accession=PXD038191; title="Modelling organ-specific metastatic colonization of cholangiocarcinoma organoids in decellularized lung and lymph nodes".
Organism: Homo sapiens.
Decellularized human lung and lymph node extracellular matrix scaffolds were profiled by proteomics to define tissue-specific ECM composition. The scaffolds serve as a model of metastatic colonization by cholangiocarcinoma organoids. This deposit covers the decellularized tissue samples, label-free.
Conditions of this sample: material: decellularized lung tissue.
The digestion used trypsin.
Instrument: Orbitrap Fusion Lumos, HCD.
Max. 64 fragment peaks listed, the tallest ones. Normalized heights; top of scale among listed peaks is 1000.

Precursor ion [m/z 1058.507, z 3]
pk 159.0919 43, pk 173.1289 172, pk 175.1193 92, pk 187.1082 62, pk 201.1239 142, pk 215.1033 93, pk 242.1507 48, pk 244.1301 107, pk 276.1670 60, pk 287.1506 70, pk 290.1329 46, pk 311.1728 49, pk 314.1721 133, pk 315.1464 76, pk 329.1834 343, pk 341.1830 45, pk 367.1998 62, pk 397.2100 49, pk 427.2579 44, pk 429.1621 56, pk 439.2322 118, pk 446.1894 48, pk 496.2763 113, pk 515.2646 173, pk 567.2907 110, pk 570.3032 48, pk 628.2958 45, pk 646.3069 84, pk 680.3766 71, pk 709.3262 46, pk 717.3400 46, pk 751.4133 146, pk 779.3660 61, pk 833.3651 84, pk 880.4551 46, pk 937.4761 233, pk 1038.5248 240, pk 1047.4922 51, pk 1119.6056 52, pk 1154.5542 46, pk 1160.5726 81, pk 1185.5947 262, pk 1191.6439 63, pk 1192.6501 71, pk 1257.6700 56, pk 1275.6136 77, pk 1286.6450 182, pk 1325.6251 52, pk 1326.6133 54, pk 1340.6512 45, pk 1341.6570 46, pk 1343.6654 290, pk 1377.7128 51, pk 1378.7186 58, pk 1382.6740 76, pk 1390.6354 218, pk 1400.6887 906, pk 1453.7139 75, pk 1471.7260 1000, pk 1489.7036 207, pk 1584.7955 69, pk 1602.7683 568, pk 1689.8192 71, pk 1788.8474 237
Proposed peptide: AISSLN[+0.9840]GVSC[+57.0215]EVGTETQVSVAFQVTNAM[+15.9949]EK
Estimated confidence: toss-up, 40%
Measured neutral mass: 3172.499 Da
Fragment annotation: {"b13": 1275.6136, "y10": 1154.5542, "y6": 709.3262, "y12 iso1": 1341.6570, "y12": 1340.6512, "b4-H2O": 341.1830}